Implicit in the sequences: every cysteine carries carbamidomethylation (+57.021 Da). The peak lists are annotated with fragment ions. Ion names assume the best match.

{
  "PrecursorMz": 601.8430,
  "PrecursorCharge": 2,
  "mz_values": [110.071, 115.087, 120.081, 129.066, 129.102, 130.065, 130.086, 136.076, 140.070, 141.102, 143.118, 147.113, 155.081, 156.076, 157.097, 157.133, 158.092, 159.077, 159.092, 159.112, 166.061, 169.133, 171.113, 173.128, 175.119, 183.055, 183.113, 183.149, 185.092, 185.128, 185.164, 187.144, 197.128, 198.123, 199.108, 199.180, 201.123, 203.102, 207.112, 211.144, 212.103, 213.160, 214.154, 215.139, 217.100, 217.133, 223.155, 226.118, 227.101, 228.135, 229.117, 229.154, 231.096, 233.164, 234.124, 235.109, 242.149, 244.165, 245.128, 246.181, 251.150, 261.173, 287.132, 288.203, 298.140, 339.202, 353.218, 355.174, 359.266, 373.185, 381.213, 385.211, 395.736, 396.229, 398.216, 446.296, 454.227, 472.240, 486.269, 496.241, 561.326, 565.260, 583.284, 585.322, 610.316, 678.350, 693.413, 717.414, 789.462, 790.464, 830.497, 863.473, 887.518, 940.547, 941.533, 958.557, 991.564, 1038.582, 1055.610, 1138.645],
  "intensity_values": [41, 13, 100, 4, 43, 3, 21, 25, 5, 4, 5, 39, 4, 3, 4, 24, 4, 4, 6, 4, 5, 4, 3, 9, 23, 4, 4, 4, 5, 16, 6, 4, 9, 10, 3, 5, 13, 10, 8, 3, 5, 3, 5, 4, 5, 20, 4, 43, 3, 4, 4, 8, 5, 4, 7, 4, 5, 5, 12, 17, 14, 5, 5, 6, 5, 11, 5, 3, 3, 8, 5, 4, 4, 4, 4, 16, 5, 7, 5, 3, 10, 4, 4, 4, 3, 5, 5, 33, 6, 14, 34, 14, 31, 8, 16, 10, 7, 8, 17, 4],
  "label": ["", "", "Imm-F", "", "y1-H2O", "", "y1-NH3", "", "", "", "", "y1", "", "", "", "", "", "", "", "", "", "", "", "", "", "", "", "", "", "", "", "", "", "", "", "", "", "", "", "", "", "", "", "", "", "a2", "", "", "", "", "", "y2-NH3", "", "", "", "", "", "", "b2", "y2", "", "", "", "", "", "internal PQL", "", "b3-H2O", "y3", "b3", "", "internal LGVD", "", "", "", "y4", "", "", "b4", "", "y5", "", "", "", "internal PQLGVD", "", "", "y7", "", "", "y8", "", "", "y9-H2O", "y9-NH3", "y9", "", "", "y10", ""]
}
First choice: FPQLGVDSLVK
P(correct): 0.99
Alternative assignments: n/a
PTMs: none | Chemical formula: C56H91N13O16 | Calculated mass: 1201.6707 Da | Precursor mass error: +0.6 ppm | Bonds covered: 9 of 10 | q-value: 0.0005 | Precursor neutral mass: 1201.671 Da | Residues the ladder does not order: G5-V6

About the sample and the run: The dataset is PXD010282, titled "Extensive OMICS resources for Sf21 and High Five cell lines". Organisms in this study: Spodoptera frugiperda and Trichoplusia ni. The sample: strain: Sf21; material: cells; extract: tryptic peptides, high pH reversed-phase prefractionated; method: MaxQuant Andromeda peak list, HCD FTMS. Digestion was done with trypsin. Processing: isotope clusters collapsed and converted to charge 1; other peaks left as measured.